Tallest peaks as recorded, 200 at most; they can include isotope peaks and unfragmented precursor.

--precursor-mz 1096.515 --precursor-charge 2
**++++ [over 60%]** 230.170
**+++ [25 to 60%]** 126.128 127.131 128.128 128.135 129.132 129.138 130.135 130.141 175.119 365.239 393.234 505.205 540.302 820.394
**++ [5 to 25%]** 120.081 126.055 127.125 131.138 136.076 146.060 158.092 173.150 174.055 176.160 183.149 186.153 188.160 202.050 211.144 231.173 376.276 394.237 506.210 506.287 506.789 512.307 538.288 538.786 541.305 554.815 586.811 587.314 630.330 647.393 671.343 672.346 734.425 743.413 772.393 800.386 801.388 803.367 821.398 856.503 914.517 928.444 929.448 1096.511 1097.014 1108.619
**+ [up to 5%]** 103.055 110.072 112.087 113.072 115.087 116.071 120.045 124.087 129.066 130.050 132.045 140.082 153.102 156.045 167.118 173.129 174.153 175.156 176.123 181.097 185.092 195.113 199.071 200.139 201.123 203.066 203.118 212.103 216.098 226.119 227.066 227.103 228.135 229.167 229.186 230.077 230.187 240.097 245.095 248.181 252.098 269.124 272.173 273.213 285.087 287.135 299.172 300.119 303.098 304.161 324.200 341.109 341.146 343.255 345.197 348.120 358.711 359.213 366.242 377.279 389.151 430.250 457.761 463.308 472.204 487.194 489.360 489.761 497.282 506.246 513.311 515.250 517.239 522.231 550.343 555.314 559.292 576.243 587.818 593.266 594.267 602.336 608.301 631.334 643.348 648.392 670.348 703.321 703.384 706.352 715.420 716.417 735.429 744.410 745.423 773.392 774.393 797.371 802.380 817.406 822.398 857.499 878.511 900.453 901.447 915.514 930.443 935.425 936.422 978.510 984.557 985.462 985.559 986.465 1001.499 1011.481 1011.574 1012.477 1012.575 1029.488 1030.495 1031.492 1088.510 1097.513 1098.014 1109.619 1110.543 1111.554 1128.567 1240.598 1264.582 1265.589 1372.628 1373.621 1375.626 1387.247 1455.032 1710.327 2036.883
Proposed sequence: (tmt)-YFMEQTVEDNLAW(diox)ER
Certainty: strong
Mods: a TMT 6/10/11-plex tag on the N-terminus and dioxidation on W13
Elemental formula: C94[13C]4H143N22[15N]O32S
Explained intensity: 68%
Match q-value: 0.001
Order taken from the database: none
Peaks accounted for: 112.09 imm R-NH3; 120.08 imm F; 126.13 reporter; 127.13 reporter; 127.13 reporter; 128.13 reporter; 128.14 reporter; 129.13 reporter; 129.14 reporter; 130.14 reporter; 130.14 reporter; 131.14 reporter; 136.08 imm Y; 158.09 y(1)-NH3; 173.13 int TV-CO; 175.12 y(1); 176.12 y(1) M+1; 200.14 int NL-CO; 201.12 int TV; 228.14 int NL; 230.08 int DN; 230.17 whole tag; 231.17 whole tag M+1; 287.14 y(2)-NH3; 299.17 int NLA; 304.16 y(2); 348.12 int W(diox)E; 365.24 a(1); 366.24 a(1) M+1; 389.15 int MEQ; 393.23 b(1); 394.24 b(1) M+1; 472.20 int EDNL; 505.21 y(3)-NH3; 506.21 y(3)-NH3 M+1; 512.31 a(2); 513.31 a(2) M+1; 517.24 int NLAW(diox); 522.23 y(3); 540.30 b(2); 541.31 b(2) M+1; 576.24 y(4)-NH3; 593.27 y(4); 594.27 y(4) M+1; 643.35 a(3); 671.34 b(3); 672.35 b(3) M+1; 706.35 y(5); 772.39 a(4); 773.39 a(4) M+1; 774.39 a(4) M+2; 800.39 b(4); 801.39 b(4) M+1; 802.38 y(6)-H2O; 803.37 y(6)-NH3; 820.39 y(6); 821.40 y(6) M+1; 822.40 y(6) M+2; 900.45 a(5); 928.44 b(5); 929.45 b(5) M+1; 930.44 b(5) M+2; 935.43 y(7); 1001.50 a(6); 1011.48 b(6)-H2O; 1012.48 b(6)-H2O M+1; 1029.49 b(6); 1030.50 b(6) M+1; 1031.49 b(6) M+2; 1096.51 prec++; 1097.01 prec++ M+1; 1097.51 prec++ M+2; 1098.01 prec++ M+3; 1110.54 b(7)-H2O; 1111.55 b(7)-H2O M+1; 1128.57 b(7); 1264.58 y(10); 1265.59 y(10) M+1; 1372.63 b(9); 1373.62 b(9) M+1

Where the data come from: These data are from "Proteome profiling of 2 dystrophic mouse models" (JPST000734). Taxonomy: Mus musculus. The sample: strain: C57BL/6 background; material: tibialis anterior muscle; health: mixed: healthy and Duchenne muscular dystrophy models; time: 80 weeks of age; multiplexed genotypes: wild type, mdx, mdx52 (3 mice each); fraction: IEF fraction 21. Digestion of the proteins employed trypsin. Measured on Q Exactive (HCD).